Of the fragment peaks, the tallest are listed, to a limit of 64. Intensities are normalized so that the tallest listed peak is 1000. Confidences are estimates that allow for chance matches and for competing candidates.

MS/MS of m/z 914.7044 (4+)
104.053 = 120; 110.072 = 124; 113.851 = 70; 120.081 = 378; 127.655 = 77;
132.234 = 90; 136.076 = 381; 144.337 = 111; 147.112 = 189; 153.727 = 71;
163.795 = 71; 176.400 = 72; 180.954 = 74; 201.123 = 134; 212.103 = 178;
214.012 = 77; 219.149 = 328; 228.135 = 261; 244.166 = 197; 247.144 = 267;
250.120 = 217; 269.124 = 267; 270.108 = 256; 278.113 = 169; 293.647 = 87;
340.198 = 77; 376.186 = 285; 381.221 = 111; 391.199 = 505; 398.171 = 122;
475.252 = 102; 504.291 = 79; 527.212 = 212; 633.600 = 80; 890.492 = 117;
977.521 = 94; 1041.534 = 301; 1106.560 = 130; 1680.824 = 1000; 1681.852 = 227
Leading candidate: FVEVMEEAGLPNGVLNYIPGDGAEIGDFLVEHPK
Match confidence: low
Labelled peaks: y1 147.11, y2 244.17, y3 381.22, y9 1041.53, y16 1680.82, b2 247.14, b3 376.19, b4 475.25, a2 219.15, PN internal 212.10, LN internal 228.14, NY-CO internal 250.12, PNG internal 269.12, PGD internal 270.11, NY internal 278.11, LNY internal 391.20, PGDGAE internal 527.21, M immonium 104.05, H immonium 110.07, F immonium 120.08, Y immonium 136.08

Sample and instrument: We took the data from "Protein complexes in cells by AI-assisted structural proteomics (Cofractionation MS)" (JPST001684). Origin (species): Bacillus subtilis subsp. subtilis str. 168. Conditions of this sample: strain: 168. Enzyme used for proteolysis: trypsin. Spectrometer: Q Exactive.